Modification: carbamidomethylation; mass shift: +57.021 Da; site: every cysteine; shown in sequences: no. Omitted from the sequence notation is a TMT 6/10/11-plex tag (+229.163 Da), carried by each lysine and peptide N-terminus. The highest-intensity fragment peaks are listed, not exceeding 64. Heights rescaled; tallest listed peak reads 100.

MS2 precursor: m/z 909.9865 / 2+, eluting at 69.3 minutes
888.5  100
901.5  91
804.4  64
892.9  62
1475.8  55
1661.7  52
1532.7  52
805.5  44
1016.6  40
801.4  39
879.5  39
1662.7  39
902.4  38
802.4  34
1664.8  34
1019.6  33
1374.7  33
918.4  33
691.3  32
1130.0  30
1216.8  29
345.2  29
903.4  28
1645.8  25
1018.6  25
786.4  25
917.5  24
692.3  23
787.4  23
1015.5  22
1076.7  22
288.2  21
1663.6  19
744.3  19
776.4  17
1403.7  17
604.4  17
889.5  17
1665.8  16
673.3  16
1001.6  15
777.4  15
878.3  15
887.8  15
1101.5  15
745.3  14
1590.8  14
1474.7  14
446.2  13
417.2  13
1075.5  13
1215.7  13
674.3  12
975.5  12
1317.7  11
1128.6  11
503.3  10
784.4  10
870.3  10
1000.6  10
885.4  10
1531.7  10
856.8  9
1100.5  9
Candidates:
- DTGTSLITGPTEEIR, 0.99
Formula: C74[13C]4H132N19[15N]O29; Calculated monoisotopic mass: 1817.9574 Da; Bond coverage: 11 of 14; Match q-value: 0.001; Organism: Homo sapiens; Measured neutral mass: 1817.958 Da; Peptide ends: one end was not made by the enzyme
Matched peaks:
  288.2 y2+
  345.2 b1+
  417.2 y3+
  446.2 b2+
  503.3 b3+
  604.4 b4+
  673.3 b5-H2O+
  691.3 b5+
  744.3 y6+
  776.4 a6+
  784.4 y7-NH3+
  786.4 b6-H2O+
  801.4 y7+
  804.4 b6+
  885.4 y8-NH3+
  902.4 y8+
  903.4 y8+ M+1
  917.5 b7+
  1000.6 b8-H2O+
  1015.5 y9+
  1018.6 b8+
  1075.5 b9+
  1128.6 y10+
  1215.7 y11+
  1474.7 y14+
  1531.7 b13+

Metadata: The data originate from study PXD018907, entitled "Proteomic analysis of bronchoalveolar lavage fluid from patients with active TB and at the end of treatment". The sample was sourced from Homo sapiens. Experimental condition: material: bronchoalveolar lavage fluid supernatant; mixed groups: active TB pretreatment and end of treatment in one TMT set; extract: albumin and IgG depleted, C18 StageTip fractionated peptides; fraction: fraction 2. The protease used was trypsin. Spectra were recorded on Orbitrap Fusion Lumos using CID fragmentation. Fragment tolerance: 0.5 m/z.